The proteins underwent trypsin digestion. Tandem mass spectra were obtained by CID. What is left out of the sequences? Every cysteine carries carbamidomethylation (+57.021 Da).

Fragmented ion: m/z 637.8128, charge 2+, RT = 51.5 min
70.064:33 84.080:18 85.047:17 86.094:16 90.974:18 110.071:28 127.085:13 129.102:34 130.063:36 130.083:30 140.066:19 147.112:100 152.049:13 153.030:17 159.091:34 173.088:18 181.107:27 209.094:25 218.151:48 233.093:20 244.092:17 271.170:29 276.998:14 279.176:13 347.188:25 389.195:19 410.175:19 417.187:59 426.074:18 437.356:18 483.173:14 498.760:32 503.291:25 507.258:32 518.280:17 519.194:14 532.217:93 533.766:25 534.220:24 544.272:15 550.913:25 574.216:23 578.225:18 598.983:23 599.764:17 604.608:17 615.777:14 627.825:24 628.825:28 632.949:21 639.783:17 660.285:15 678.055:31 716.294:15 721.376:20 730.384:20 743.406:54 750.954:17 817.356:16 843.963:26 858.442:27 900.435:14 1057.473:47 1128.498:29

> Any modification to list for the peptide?
Yes. Reportable: cyclisation to pyroglutamate on the N-terminus.

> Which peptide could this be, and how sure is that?
[-17.0265]-QPAHDPLWEAK (confidence 99%)

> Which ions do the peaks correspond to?
147.112 (y1) | 532.217 (b5) | 417.187 (b4) | 743.406 (y6) | 218.151 (y2) | 1057.473 (b9) | 159.091 (immonium W) | 129.102 (y1-H2O) | 70.064 (immonium P) | 1128.498 (b10) | 110.071 (immonium H) | 858.442 (y7) | 347.188 (y3) | 533.766 (y9^2) | 209.094 (b2) | 389.195 (a4) | 84.080 (immonium K-NH3) | 86.094 (immonium L/I)

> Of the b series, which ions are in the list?
b2, b4, b5, b9 and b10.

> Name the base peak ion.
The signal at m/z 147.112 corresponds to y1, namely the last residue (K), charge 1+.

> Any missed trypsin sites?
The peptide contains none.

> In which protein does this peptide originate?
Dimethylsulfoxide reductase (dmsA, I3R6N8), residues 574 to 584; the same sequence is also encoded elsewhere (other genes: 1).